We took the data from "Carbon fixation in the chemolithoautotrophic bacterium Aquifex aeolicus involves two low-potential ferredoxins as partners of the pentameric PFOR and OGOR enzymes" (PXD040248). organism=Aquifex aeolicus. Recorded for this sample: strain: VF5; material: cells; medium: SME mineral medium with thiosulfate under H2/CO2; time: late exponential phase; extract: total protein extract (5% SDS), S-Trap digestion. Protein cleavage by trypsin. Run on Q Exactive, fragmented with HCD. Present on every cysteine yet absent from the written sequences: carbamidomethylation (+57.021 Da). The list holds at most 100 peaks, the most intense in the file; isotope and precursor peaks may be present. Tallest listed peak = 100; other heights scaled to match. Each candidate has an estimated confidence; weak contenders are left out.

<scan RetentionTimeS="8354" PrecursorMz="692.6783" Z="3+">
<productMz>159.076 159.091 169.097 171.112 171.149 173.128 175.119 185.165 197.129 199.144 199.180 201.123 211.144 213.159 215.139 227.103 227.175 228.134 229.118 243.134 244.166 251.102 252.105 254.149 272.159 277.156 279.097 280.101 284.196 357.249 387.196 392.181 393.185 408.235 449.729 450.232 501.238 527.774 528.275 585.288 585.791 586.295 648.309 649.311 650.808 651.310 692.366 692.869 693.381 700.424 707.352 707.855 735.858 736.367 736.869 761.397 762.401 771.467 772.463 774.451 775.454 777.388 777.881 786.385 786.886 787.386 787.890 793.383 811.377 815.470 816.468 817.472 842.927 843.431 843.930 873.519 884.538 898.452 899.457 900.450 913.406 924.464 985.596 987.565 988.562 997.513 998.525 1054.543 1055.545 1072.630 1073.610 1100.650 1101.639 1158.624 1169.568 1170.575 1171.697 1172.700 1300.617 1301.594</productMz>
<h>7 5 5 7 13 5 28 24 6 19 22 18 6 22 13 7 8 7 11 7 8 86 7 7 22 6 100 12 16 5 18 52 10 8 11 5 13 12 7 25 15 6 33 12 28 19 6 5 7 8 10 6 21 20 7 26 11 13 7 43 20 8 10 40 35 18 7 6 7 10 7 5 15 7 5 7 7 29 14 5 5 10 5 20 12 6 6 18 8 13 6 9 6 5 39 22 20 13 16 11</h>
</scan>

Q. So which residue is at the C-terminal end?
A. Arginine, R.

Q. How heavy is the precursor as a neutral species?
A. Multiplying (m/z − 1.00728) by 3 gives a neutral mass of 2075.013 Da.

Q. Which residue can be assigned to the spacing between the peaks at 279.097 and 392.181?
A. The spacing of 113.084 matches leucine or isoleucine (L/I), whose residue mass is 113.084.

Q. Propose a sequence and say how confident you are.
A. DYLITGLMN(+0.98)GVHIFNPDR (almost certain)

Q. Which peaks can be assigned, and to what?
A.
- y1 +R, 175.12
- y3 +PD, 387.20
- y4 +N, 501.24
- y5 +F, 648.31
- y6 +I, 761.40
- y7 +H, 898.45
- y7²⁺, 449.73
- y8 +V, 997.51
- y9 +G, 1054.54
- y9²⁺, 527.77
- y10 +N(+0.98), 1169.57
- y10²⁺, 585.29
- y11 +M, 1300.62
- y11²⁺, 650.81
- y12²⁺ +L, 707.35
- y13²⁺ +G, 735.86
- y14²⁺ +T, 786.39
- y15²⁺ +I, 842.93
- b2 +DY, 279.10
- b3 +L, 392.18
- a2, 251.10
- int TG, 159.08
- int GL, 171.11
- int IT-H2O, 197.13
- int LI-CO, 199.18
- int IT, 215.14
- int LI, 227.18
- int ITG-H2O, 254.15
- int ITG, 272.16
- int YL, 277.16
- a2 M+1, 252.11
- b2 M+1, 280.10
- b3 M+1, 393.19
- y7²⁺ M+1, 450.23
- y9²⁺ M+1, 528.28
- y10²⁺ M+1, 585.79
- y10²⁺ M+2, 586.30
- y5 M+1, 649.31
- y11²⁺ M+1, 651.31
- y12²⁺ M+1, 707.86
- y6 M+1, 762.40
- y14²⁺ M+1, 786.89
- y14²⁺ M+2, 787.39
- y14²⁺ M+3, 787.89
- y15²⁺ M+1, 843.43
- y15²⁺ M+2, 843.93
- y7 M+1, 899.46
- y8 M+1, 998.53
- y9 M+1, 1055.55
- y10 M+1, 1170.58

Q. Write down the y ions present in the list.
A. y1, y3, y4, y5, y6, y7, y8, y9, y10, y11, y12, y13, y14 and y15.